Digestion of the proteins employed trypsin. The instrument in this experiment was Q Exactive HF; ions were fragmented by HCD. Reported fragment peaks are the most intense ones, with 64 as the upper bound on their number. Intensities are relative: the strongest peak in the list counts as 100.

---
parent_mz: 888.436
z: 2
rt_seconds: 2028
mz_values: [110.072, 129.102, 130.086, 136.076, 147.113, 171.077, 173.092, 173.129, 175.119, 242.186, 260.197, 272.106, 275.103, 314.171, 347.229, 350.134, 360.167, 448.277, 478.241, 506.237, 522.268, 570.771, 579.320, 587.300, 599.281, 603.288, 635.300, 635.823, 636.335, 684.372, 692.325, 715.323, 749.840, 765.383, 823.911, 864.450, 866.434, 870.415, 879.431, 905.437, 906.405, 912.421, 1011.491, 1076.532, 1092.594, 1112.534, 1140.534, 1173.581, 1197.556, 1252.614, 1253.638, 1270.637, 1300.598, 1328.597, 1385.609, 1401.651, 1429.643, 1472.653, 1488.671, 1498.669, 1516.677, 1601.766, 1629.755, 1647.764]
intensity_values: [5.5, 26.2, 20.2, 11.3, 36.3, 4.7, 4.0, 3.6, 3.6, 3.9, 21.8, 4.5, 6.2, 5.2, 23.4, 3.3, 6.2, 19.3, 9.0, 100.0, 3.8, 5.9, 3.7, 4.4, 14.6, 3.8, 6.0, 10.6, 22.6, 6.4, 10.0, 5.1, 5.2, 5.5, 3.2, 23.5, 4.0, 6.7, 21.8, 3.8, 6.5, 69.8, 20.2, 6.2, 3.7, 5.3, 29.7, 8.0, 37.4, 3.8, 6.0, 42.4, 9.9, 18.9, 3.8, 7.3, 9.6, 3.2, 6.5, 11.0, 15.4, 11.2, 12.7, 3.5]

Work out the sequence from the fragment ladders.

A precursor at m/z 888.436 with charge 2+ means a neutral mass of 1774.857 Da.

y series, reading in from the C-terminus, initial value water plus a proton (19.018):
y1 147.113: +128.095 = K
y2 260.197: +113.084 = L/I
y3 347.229: +87.032 = S
y4 448.277: +101.048 = T
y5 579.320: +131.043 = M
y6 636.335: +57.015 = G
y7 765.383: +129.048 = E
y8 864.450: +99.067 = V
y10 1076.532: +212.082 = a gap that could be D + P
y11 1173.581: +97.049 = P
y12 1270.637: +97.056 = P
Delta mass, final y ion to intact peptide (MH+): 505.23 = a stretch that the mass alone does not identify

Stepping through the b ions from the N-terminus, beginning from a proton (1.007):
b? 350.134: +349.127 = a gap that could be W + Y
b? 506.237: +156.103 = R
b? 603.288: +97.051 = P
b? 912.421: +309.133 = a stretch that the mass alone does not identify
b? 1011.491: +99.070 = V
b? 1140.534: +129.043 = E
b? 1197.556: +57.022 = G
b? 1328.597: +131.041 = M
b? 1429.643: +101.046 = T
b? 1516.677: +87.034 = S
b? 1629.755: +113.078 = L/I
The gap from the last b ion to the whole peptide (MH+, less water) is 128.10, which corresponds to K

Sequence with mass gaps: [349.127]RPP[212.082]VEGMTSLK. Read L as L or I.

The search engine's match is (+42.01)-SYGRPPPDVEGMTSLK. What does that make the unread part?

Gap 349.127 -> (+42.01)-SYG (349.127)
Gap 212.082 -> PD (212.080)
The whole peptide comes to 1774.856 Da, against 1774.857 measured.

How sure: high
What each peak is: 129.102 -> y1-H2O | 130.086 -> y1-NH3 | 136.076 -> immonium Y | 147.113 -> y1 | 242.186 -> y2-H2O | 260.197 -> y2 | 275.103 -> b2-H2O | 347.229 -> y3 | 350.134 -> b3 | 448.277 -> y4 | 478.241 -> a4 | 506.237 -> b4 | 570.771 -> b10²⁺ | 579.320 -> y5 | 587.300 -> y11²⁺ | 599.281 -> b11²⁺ | 603.288 -> b5 | 635.300 -> int PPPDVE | 635.823 -> y12²⁺ | 636.335 -> y6 | 715.323 -> b13²⁺ | 749.840 -> b14-H2O²⁺ | 765.383 -> y7 | 823.911 -> y15²⁺ | 864.450 -> y8 | 879.431 -> parent-H2O²⁺ | 912.421 -> b8 | 1011.491 -> b9 | 1076.532 -> y10 | 1112.534 -> a10 | 1140.534 -> b10 | 1173.581 -> y11 | 1197.556 -> b11 | 1252.614 -> y12-H2O | 1270.637 -> y12 | 1300.598 -> a12 | 1328.597 -> b12 | 1401.651 -> a13 | 1429.643 -> b13 | 1488.671 -> a14 | 1498.669 -> b14-H2O | 1516.677 -> b14 | 1601.766 -> a15 | 1629.755 -> b15